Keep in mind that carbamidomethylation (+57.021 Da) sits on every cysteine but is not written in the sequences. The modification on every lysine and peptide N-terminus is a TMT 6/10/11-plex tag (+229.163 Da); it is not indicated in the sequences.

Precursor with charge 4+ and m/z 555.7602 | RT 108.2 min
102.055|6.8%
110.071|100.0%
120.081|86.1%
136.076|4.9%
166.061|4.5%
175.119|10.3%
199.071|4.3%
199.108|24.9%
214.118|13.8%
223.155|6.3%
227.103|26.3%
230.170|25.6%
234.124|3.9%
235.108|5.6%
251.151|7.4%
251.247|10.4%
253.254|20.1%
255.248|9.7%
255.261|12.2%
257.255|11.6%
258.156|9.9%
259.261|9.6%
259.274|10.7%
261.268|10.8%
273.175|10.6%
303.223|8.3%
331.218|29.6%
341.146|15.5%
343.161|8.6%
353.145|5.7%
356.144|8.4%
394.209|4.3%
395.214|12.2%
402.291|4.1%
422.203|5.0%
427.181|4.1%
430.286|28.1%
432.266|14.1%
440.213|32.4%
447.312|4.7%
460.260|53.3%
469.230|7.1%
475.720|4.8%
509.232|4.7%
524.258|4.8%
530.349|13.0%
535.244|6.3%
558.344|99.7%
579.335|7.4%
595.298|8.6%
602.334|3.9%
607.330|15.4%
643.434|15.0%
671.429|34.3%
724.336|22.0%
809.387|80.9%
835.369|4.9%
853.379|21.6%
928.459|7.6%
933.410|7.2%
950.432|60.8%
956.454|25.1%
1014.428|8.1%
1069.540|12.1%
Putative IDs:
1. TEFSDFLHPEEAEHM[+15.9949]R: almost certain
Modifications: oxidation on M15 | Formula: C94[13C]4H143N24[15N]O32S | Explained intensity: 55% | Bond coverage: 8 of 15 | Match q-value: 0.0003 | Source protein: Reticulocalbin-3 (MGAL_10B092212B, A0A8B6GTW9) | Species: Mytilus galloprovincialis
Peaks accounted for:
102.055|6.8% (imm E)
110.071|100.0% (imm H)
120.081|86.1% (imm F)
136.076|4.9% (none)
166.061|4.5% (none)
175.119|10.3% (y1)
199.071|4.3% (none)
199.108|24.9% (none)
214.118|13.8% (none)
223.155|6.3% (none)
227.103|26.3% (none)
230.170|25.6% (intact tag)
234.124|3.9% (none)
235.108|5.6% (none)
251.151|7.4% (none)
251.247|10.4% (none)
253.254|20.1% (none)
255.248|9.7% (none)
255.261|12.2% (none)
257.255|11.6% (none)
258.156|9.9% (y2-CH4SO)
259.261|9.6% (none)
259.274|10.7% (none)
261.268|10.8% (none)
273.175|10.6% (none)
303.223|8.3% (a1)
331.218|29.6% (b1)
341.146|15.5% (none)
343.161|8.6% (none)
353.145|5.7% (none)
356.144|8.4% (PEE internal)
394.209|4.3% (none)
395.214|12.2% (y3-CH4SO)
402.291|4.1% (none)
422.203|5.0% (none)
427.181|4.1% (PEEA internal)
430.286|28.1% (none)
432.266|14.1% (a2)
440.213|32.4% (none)
447.312|4.7% (none)
460.260|53.3% (b2)
469.230|7.1% (none)
475.720|4.8% (none)
509.232|4.7% (none)
524.258|4.8% (y4-CH4SO)
530.349|13.0% (none)
535.244|6.3% (none)
558.344|99.7% (none)
579.335|7.4% (a3)
595.298|8.6% (y5-CH4SO)
602.334|3.9% (none)
607.330|15.4% (b3)
643.434|15.0% (none)
671.429|34.3% (none)
724.336|22.0% (y6-CH4SO)
809.387|80.9% (b5)
835.369|4.9% (none)
853.379|21.6% (y7-CH4SO)
928.459|7.6% (a6)
933.410|7.2% (none)
950.432|60.8% (y8-CH4SO)
956.454|25.1% (b6)
1014.428|8.1% (y8)
1069.540|12.1% (b7)

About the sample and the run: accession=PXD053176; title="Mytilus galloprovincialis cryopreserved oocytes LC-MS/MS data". The analysed material came from Mytilus galloprovincialis. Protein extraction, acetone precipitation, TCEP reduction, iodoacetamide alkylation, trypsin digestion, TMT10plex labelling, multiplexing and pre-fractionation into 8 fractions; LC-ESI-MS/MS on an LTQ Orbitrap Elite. Sample conditions: material: oocytes; multiplexed conditions: seawater control, DMSO 1.5 M, ethylene glycol 1.5 M, each cryoprotectant with flash freezing or monitored slow freezing; fraction: 3. Digestion of the proteins employed trypsin. Run on LTQ Orbitrap Elite.